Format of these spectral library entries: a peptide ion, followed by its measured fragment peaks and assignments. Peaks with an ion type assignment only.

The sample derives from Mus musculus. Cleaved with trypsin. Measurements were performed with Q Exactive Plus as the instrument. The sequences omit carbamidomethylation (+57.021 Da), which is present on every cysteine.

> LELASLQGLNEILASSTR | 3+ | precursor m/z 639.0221
1168.630;6 b11
990.520;19 y9
876.480;9 y8
747.435;29 y7
634.350;100 y6
521.267;70 y5
450.229;48 y4
363.198;7 y3
356.219;5 b3
244.092;8 NE internal
243.134;39 b2
226.082;4 NE-H2O internal
215.138;20 a2
175.118;7 y1
Reliability: 0.99

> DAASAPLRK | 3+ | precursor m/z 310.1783
671.416;7 y6
584.388;9 y5
513.349;37 y4
416.297;6 y3
336.212;6 y6 2+
292.698;8 y5 2+
257.179;36 y4 2+
187.071;16 b2
159.076;59 a2
147.112;23 y1
130.086;10 y1-NH3
129.102;26 y1-H2O
88.040;21 a1
86.097;100 imm. L/I
84.081;28 imm. K-NH3
74.061;7 y1 2+
70.066;30 imm. P
Reliability: 0.99